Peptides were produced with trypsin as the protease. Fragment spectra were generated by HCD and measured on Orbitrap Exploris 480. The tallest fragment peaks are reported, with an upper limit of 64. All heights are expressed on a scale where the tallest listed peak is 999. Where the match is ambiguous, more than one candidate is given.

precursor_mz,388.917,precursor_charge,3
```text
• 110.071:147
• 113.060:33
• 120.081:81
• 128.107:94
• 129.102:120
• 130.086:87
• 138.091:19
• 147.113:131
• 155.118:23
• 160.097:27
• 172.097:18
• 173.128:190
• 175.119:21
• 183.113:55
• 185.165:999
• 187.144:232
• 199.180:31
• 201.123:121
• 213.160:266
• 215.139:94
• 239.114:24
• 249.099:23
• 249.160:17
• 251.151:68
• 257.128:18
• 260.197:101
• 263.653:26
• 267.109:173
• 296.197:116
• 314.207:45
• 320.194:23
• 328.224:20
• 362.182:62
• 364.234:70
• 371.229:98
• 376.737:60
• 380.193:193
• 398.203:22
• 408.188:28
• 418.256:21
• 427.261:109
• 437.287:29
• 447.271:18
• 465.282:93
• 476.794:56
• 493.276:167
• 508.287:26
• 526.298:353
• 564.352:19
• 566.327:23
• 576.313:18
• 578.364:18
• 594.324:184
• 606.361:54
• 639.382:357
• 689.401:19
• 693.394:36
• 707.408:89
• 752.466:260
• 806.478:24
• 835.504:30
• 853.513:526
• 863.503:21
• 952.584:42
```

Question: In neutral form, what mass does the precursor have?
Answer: The calculation (m/z − 1.00728) × 3 returns 1163.729 Da.

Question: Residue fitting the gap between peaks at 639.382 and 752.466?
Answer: Delta = 113.084; match: leucine or isoleucine (L/I) (residue mass 113.084).

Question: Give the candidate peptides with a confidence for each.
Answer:
* VLVTLLHELK [firm, 99%]

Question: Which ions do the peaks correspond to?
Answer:
110.071  Imm-H
129.102  y1-18
130.086  y1-17
147.113  y1
173.128  VT-28 internal
183.113  VT-18 internal
185.165  a2
187.144  TL-28 internal
201.123  VT internal
213.160  b2
215.139  TL internal
239.114  HE-28 internal
249.099  HE-18 internal
251.151  LH internal
260.197  y2
263.653  y4^2+
267.109  HE internal
296.197  LVT-18 internal
314.207  LVT internal
320.194  y5^2+
328.224  TLL internal
362.182  LHE-18 internal
364.234  LLH internal
371.229  y3-18
376.737  y6^2+
380.193  LHE internal
418.256  y7-18^2+
427.261  y7^2+
465.282  TLLH internal
476.794  y8^2+
493.276  LLHE internal
508.287  y4-18
526.298  y4
639.382  y5
752.466  y6
835.504  y7-18
853.513  y7
952.584  y8

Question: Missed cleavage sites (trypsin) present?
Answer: No missed cleavages.

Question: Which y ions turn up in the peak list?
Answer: y1, y2, y4, y5, y6, y7 and y8.

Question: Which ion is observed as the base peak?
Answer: Ion: a2. m/z: 185.165. Corresponds to the first 2 residues (VL), charge 1+, minus CO.

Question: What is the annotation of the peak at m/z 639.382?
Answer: What appears at m/z 639.382 is y5, namely the last 5 residues (LHELK), charge 1+.